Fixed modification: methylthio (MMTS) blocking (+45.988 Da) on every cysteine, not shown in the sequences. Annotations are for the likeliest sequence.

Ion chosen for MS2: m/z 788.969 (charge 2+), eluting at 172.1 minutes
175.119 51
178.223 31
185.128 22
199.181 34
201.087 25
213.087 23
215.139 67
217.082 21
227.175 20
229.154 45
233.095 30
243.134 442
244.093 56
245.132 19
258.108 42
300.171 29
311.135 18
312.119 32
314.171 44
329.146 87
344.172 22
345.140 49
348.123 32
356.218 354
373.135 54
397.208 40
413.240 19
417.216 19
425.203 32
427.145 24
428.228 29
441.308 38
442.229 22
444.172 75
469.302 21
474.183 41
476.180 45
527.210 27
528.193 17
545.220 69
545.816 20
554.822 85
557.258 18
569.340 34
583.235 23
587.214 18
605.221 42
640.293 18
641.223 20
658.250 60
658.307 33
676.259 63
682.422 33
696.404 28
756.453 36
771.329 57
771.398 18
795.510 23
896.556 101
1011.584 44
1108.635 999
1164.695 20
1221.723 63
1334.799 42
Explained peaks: 199.181 internal LL-28, 213.087 internal PD, 215.139 a2, 217.082 internal DT, 227.175 internal LL, 229.154 y2, 243.134 b2, 356.218 b3, 413.240 y4, 441.308 a4, 469.302 b4, 545.816 y10-18^2+, 554.822 y10^2+, 569.340 y5, 682.422 y6, 696.404 internal PDTLLR, 795.510 y7, 896.556 y8, 1011.584 y9, 1108.635 y10, 1164.695 b10, 1221.723 y11, 1334.799 y12
Sequences that fit:
  LELLPDTLLRPSPL 99%
Chemical formula: C73H125N17O21
Species: Mus musculus
Measured neutral mass: 1575.923 Da

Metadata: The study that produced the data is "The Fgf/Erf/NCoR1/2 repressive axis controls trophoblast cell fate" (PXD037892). organism=Mus musculus. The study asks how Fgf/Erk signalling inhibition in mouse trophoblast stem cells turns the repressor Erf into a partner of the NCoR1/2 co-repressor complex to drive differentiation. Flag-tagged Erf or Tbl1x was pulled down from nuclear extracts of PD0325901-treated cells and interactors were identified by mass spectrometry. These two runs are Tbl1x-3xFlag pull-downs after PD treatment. Conditions of this sample: strain: TSGFP trophoblast stem cell line; material: trophoblast stem cells; genotype: Tbl1x-3xFlag overexpression; treatment: PD0325901; dose: 3 µM; extract: anti-FLAG co-immunoprecipitation of nuclear extract, on-bead digest; method: Orbitrap Fusion Lumos. Enzymatic digestion was performed using trypsin. Fragmentation was carried out by HCD.